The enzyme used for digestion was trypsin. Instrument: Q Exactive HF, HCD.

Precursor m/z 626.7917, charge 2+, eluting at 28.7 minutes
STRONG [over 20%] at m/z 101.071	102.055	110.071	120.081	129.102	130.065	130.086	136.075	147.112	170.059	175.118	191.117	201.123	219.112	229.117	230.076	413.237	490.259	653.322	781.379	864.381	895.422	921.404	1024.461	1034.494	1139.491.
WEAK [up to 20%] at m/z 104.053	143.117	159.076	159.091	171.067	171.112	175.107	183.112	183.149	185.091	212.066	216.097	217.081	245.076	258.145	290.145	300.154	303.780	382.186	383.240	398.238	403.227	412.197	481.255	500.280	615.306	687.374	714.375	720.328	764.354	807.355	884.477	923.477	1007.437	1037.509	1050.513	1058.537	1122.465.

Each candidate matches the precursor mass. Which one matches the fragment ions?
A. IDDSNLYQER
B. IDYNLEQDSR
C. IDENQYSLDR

Choice C, IDENQYSLDR.

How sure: firm, 99%
Peak annotations:
  101.071 immonium Q
  102.055 immonium E
  136.075 immonium Y
  175.118 y1
  201.123 a2
  229.117 b2
  290.145 y2
  382.186 y6-H2O^2+
  403.227 y3
  490.259 y4
  653.322 y5
  764.354 y6-NH3
  781.379 y6
  895.422 y7
  1007.437 y8-NH3
  1024.461 y8
  1122.465 y9-NH3
  1139.491 y9